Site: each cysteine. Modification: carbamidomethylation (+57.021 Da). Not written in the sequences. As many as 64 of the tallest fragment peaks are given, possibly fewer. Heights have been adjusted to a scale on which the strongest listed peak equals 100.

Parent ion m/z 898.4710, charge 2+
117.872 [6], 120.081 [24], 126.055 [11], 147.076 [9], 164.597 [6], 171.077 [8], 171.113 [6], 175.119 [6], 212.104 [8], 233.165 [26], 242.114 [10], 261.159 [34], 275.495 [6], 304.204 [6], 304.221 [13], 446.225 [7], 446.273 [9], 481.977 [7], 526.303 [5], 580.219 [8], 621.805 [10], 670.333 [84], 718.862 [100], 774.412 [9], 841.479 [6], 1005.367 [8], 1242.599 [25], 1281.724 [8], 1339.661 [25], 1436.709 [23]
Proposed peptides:
1. FLVPPPNQEAQEAVTR | 0.90
PTMs: none
Elemental formula: C80H126N22O25
Calculated monoisotopic mass: 1794.9264 Da
Precursor error: +0.6 ppm
Backbone bonds with an ion: 7 of 15
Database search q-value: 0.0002
From protein: Plectin (PLEC, Q15149)
Position in protein: 993-1008
Taxon: Homo sapiens
Neutral mass: 1794.927 Da
Specificity: one end was not made by the enzyme
Labelled peaks: 120.08 imm. F; 171.11 internal AV; 175.12 y1; 212.10 internal PN; 233.17 a2; 261.16 b2; 446.27 y4; 621.81 y11 2+; 670.33 y12 2+; 718.86 y13 2+; 774.41 y7; 1242.60 y11; 1339.66 y12; 1436.71 y13

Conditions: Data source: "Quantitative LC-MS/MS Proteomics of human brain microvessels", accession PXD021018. The sample was taken from Homo sapiens. Sample conditions: material: brain microvessels; extract: tryptic peptides (FASP). Proteolytic enzyme: trypsin. Fragmentation by HCD; spectra measured on Q Exactive HF.